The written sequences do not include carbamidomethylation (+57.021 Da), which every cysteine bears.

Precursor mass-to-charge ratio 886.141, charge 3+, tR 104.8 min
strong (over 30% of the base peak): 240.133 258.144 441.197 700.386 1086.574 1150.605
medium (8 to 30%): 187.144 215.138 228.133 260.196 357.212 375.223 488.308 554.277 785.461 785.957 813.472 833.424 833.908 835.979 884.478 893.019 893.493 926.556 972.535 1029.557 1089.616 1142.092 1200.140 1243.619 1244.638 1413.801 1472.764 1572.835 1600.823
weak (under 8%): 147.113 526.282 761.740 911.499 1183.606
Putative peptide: [+43.0058]-TLVQNNCLTRPNIYLIPDIDLK (0.99)
PTMs: carbamylation on the N-terminus | Elemental formula: C117H194N32O36S | Monoisotopic mass: 2655.4054 Da | Intensity explained: 81% | Backbone bonds with an ion: 16 of 21 | From protein: SWI/SNF complex subunit SMARCC1 (SMARCC1, Q92922) | Measured neutral mass: 2655.401 Da
Fragment ions: 147.11 -> y1; 187.14 -> int(LT-CO); 215.14 -> int(LT); 228.13 -> int(VQ); 240.13 -> b2-H2O; 258.14 -> b2; 260.20 -> y2; 357.21 -> b3; 375.22 -> y3; 441.20 -> int(PDID); 488.31 -> y4; 554.28 -> int(PDIDL); 700.39 -> y6; 785.46 -> y13(2+); 785.96 -> y13(2+)+i; 813.47 -> y7; 835.98 -> y14(2+); 926.56 -> y8; 972.54 -> y16(2+); 1029.56 -> y17(2+); 1086.57 -> y18(2+); 1089.62 -> y9; 1142.09 -> y19-NH3(2+); 1150.61 -> y19(2+); 1200.14 -> y20(2+); 1243.62 -> b10; 1413.80 -> y12

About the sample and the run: The sample analysed here came from Homo sapiens. The proteins had been digested by trypsin. The method of fragmentation was HCD.